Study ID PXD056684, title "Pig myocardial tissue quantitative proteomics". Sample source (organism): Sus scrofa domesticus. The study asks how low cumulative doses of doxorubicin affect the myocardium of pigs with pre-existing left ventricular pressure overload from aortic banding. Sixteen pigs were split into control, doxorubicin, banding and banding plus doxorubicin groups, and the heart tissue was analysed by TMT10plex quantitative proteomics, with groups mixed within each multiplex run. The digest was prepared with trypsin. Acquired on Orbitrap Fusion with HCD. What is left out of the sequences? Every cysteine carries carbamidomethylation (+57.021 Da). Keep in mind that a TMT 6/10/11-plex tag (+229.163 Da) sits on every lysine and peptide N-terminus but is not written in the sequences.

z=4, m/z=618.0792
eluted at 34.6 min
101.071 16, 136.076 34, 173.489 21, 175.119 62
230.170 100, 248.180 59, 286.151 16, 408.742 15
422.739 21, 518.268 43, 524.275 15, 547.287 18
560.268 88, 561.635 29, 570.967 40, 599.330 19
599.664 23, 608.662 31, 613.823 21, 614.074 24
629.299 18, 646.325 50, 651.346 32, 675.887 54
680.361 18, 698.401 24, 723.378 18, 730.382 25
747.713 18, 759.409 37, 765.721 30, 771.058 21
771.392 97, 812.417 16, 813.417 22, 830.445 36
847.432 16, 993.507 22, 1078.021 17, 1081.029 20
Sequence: ISREECDKYALQSQQR
Assignment confidence: 99%
Elemental formula: C98[13C]8H175N29[15N]2O34S
Calculated mass: 2468.2848 Da
Bond coverage: 9 of 15
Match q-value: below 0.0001
Neutral mass: 2468.288 Da
Annotated peaks:
* 230.170 = tag ion
* 560.268 = b7 2+
* 175.119 = y1
* 675.887 = y9 2+
* 646.325 = y5
* 518.268 = y4
* 570.967 = b10 3+
* 759.409 = y6
* 830.445 = y7
* 136.076 = immonium Y
* 651.346 = b12 3+
* 608.662 = b11 3+
* 730.382 = b8-NH3 2+
* 698.401 = b4-NH3
* 614.074 = prec-NH3 4+ isotope
* 813.417 = y11 2+
* 993.507 = y8
* 613.823 = prec-NH3 4+
* 422.739 = b5 2+
* 680.361 = b13 3+
* 629.299 = y5-NH3
* 547.287 = b9 3+
* 286.151 = y2-NH3
* 847.432 = b10-NH3 2+
* 101.071 = immonium Q